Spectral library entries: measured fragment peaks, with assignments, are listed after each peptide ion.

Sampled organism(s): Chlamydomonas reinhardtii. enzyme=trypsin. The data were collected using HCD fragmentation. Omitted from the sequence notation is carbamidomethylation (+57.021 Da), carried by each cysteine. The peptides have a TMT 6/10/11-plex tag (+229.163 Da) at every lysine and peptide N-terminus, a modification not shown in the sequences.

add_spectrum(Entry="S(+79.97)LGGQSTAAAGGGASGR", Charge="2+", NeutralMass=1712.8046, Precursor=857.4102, m_z=[173.149, 175.118, 175.156, 230.169, 232.140, 248.179, 299.190, 317.200, 384.279, 397.168, 412.274, 430.284, 561.273, 632.309, 654.375, 703.343, 759.419, 774.378, 786.404, 786.471, 799.414, 808.414, 817.422, 875.435, 913.490, 954.773, 954.860, 962.460, 1002.533, 1073.580, 1204.559, 1317.649, 1386.664, 1440.680, 1441.684, 1443.689, 1457.702, 1458.695, 1460.710, 1461.690], i=[15, 12, 17, 31, 3, 3, 13, 7, 3, 3, 8, 3, 4, 9, 3, 3, 3, 8, 3, 3, 11, 100, 92, 3, 3, 3, 3, 8, 3, 3, 16, 12, 11, 8, 11, 13, 4, 10, 4, 3], label=["", "y1", "", "tag ion", "y2", "", "", "", "", "b1", "b2-H3PO4", "", "y7", "y8", "b5-H3PO4", "y9", "", "y10", "", "", "", "precursor-H3PO4 2+", "", "y11", "b8-H3PO4", "", "", "y12", "", "", "y15", "y16", "", "", "", "", "", "", "", ""])
Probability: 0.99

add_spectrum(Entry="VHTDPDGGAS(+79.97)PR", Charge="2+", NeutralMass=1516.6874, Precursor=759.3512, m_z=[110.071, 132.240, 161.624, 172.589, 175.118, 230.169, 246.155, 248.179, 249.097, 272.170, 301.242, 329.237, 360.026, 466.297, 526.272, 567.344, 673.526, 682.369, 701.356, 710.361, 736.070, 738.347, 779.961, 799.068, 951.563, 951.652, 1278.965, 1524.269], i=[11, 9, 9, 9, 46, 50, 13, 21, 9, 87, 18, 45, 14, 16, 51, 13, 9, 100, 11, 68, 9, 82, 11, 10, 11, 16, 10, 10], label=["imm H", "", "", "", "y1", "tag ion", "", "", "", "y2", "a1", "b1", "", "b2", "y6-H3PO4", "b3", "", "b4", "", "precursor-H3PO4 2+", "", "y8-H3PO4", "", "", "", "", "", ""])
Probability: 0.99

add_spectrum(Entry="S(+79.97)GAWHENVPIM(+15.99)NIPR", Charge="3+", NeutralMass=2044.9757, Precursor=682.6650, m_z=[110.071, 120.080, 136.075, 159.091, 167.055, 175.118, 183.148, 211.143, 225.042, 227.039, 230.169, 239.094, 241.091, 248.180, 255.144, 272.171, 361.699, 376.275, 384.702, 410.687, 424.684, 440.216, 445.260, 489.206, 497.239, 506.245, 521.309, 525.227, 546.227, 582.334, 585.334, 695.418, 711.304, 746.426, 792.469, 835.483, 836.491, 856.472, 1005.582, 1134.623], i=[73, 7, 7, 13, 8, 22, 15, 7, 26, 6, 62, 24, 14, 19, 15, 26, 23, 24, 7, 39, 31, 6, 7, 25, 21, 12, 7, 20, 18, 18, 8, 6, 24, 7, 100, 7, 15, 22, 14, 12], label=["imm H", "", "", "imm W", "", "y1", "", "", "", "", "tag ion", "", "", "", "y2-NH3", "y2", "", "", "", "", "b5 2+", "b6-H3PO4 2+", "", "b6 2+", "", "", "", "b3", "b7 2+", "y5-CH4SO", "", "y6-CH4SO", "b4", "", "y7-CH4SO", "", "", "y7", "y9-CH4SO", "y10-CH4SO"])
Probability: 0.99

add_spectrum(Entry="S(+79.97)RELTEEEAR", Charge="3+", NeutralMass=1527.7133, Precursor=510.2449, m_z=[112.087, 115.086, 116.070, 136.075, 158.092, 173.149, 175.118, 175.156, 176.159, 188.159, 228.149, 229.128, 230.169, 246.155, 248.180, 278.672, 360.224, 375.197, 430.250, 457.253, 457.587, 463.256, 464.256, 471.588, 477.262, 477.583, 483.587, 504.238, 514.780, 528.778, 537.782, 567.307, 579.302, 593.300, 615.271, 633.280, 695.891, 734.328, 801.415, 847.415], i=[31, 18, 21, 27, 47, 21, 96, 22, 26, 14, 21, 15, 76, 100, 14, 23, 13, 22, 17, 13, 22, 17, 21, 27, 19, 40, 33, 28, 20, 28, 18, 28, 17, 22, 15, 25, 13, 35, 19, 14], label=["imm R-NH3", "", "", "", "y1-NH3", "", "y1", "", "", "", "b2-H3PO4 2+", "y2-NH3", "tag ion", "y2", "", "", "", "y3", "", "", "", "", "b6-H3PO4 2+", "", "", "precursor-H3PO4 3+", "", "y4", "", "b7-H3PO4 2+", "", "", "", "b8-H3PO4 2+", "y5-H2O", "y5", "", "y6", "", "y7"])
Probability: 0.99